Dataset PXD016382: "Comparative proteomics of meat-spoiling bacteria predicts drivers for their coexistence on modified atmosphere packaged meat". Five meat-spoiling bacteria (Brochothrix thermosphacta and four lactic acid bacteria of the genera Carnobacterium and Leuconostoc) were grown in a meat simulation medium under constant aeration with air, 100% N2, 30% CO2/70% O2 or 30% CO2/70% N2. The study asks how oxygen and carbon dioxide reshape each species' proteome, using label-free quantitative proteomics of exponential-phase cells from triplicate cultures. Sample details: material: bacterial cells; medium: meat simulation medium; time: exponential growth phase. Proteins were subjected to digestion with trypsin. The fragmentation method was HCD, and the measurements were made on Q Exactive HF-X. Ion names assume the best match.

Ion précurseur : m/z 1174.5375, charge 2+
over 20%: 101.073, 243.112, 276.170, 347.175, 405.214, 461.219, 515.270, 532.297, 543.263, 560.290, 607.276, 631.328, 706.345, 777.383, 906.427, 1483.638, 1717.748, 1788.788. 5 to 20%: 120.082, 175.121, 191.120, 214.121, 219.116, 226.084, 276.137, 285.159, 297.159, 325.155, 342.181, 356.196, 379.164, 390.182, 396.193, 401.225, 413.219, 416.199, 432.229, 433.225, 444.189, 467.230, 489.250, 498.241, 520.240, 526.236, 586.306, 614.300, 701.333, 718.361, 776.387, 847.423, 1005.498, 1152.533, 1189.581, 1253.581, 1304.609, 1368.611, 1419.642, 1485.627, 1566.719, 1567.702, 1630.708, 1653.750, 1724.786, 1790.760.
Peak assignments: 101.073: Q immonium; 120.082: F immonium; 175.121: y1+; 191.120: a2+; 214.121: internal NV; 219.116: b2+; 243.112: internal QN; 276.137: internal FQ; 276.170: y2+; 285.159: internal NVA; 342.181: internal QNV; 347.175: b3+; 390.182: internal FQN; 405.214: y3+; 413.219: internal QNVA; 433.225: a4+; 444.189: b4-NH3+; 461.219: b4+; 489.250: internal FQNV; 520.240: y4+; 532.297: a5+; 543.263: b5-NH3+; 560.290: b5+; 607.276: y5+; 614.300: b6-NH3+; 631.328: b6+; 701.333: b7-NH3+; 706.345: y6+; 718.361: b7+; 777.383: y7+; 847.423: b8-H2O+; 906.427: y8+; 1005.498: y9+; 1152.533: y10+; 1189.581: y11-CH4SO+; 1253.581: y11+; 1304.609: y12-CH4SO+; 1368.611: y12+; 1419.642: y13-CH4SO+; 1483.638: y13+; 1566.719: y14-CH4SO+; 1630.708: y14+; 1653.750: y15-CH4SO+; 1717.748: y15+; 1724.786: y16-CH4SO+; 1788.788: y16+
Potential peptides: {"AFQNVASFDDTM[Oxidation]VEAVSDETR": "secure"}
Intensity explained: 86%
Bonds covered: 19 of 20